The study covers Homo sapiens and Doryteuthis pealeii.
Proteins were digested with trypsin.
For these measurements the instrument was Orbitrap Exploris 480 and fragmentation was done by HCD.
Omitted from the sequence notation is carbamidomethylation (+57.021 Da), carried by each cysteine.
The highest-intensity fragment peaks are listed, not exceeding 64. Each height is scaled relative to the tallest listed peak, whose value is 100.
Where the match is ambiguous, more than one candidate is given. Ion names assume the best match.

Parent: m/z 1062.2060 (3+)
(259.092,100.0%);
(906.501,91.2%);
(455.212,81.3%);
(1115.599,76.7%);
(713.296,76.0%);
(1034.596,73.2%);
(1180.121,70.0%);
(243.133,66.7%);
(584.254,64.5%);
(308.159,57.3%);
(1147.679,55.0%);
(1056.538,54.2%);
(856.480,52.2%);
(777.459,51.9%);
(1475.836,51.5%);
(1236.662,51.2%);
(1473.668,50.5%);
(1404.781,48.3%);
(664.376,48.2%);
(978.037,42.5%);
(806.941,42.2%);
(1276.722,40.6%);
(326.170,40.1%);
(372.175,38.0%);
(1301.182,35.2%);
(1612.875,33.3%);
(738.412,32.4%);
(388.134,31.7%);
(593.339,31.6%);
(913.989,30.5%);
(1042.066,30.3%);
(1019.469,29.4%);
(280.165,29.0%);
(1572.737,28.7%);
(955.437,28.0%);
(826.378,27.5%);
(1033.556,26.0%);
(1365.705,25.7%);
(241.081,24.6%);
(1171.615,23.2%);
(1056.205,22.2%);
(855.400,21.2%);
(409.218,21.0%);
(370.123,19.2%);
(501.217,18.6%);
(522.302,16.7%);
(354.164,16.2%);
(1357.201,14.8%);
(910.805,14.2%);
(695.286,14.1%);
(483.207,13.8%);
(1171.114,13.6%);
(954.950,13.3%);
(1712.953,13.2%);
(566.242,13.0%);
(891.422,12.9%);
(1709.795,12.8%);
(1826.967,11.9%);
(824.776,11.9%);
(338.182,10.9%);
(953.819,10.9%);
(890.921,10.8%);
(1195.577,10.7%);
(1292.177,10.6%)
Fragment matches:
338.18,y2
409.22,y3
522.30,y4
593.34,y5
664.38,y6
777.46,y7
906.50,y8
1034.60,y9
1147.68,y10
1276.72,y11
1404.78,y12
738.41,y13++
1612.88,y14
806.94,y14++
856.48,y15++
1826.97,y16
913.99,y16++
978.04,y17++
1042.07,y18++
1115.60,y19++
1180.12,y20++
1236.66,y21++
1301.18,y22++
1365.71,y23++
953.82,y24+++
326.17,b3
455.21,b4
584.25,b5
713.30,b6
826.38,b7
1473.67,b12
1572.74,b13
1709.80,b14
855.40,b14++
890.92,b15++
954.95,b16++
1019.47,b17++
1033.56,y18-NH3++
1171.11,y20-H2O++
1171.62,y20-NH3++
1292.18,y22-H2O++
1357.20,y23-NH3++
308.16,b3-H2O
566.24,b5-H2O
695.29,b6-H2O
1195.58,b20-H2O++
1056.21,prec-H2O+++
1056.54,prec-NH3+++
241.08,int(EE-H2O)
243.13,int(LE)
259.09,int(EE)
354.16,int(LEE-H2O)
370.12,int(EEE-H2O)
372.18,int(LEE)
388.13,int(EEE)
501.22,int(LEEE)
891.42,b15++ isotope
Best match: [Gln->pyro-Glu]-QTLEEELEFQKDVHAQELKELAALAYR
Assignment confidence: high, 99%
Modified residues: cyclisation to pyroglutamate on the N-terminus
Elemental formula: C142H222N36O47
Theoretical neutral mass: 3183.6088 Da
Error: -4.0 ppm
Cleavages seen: 23 of 26
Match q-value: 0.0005
Measured neutral mass: 3183.596 Da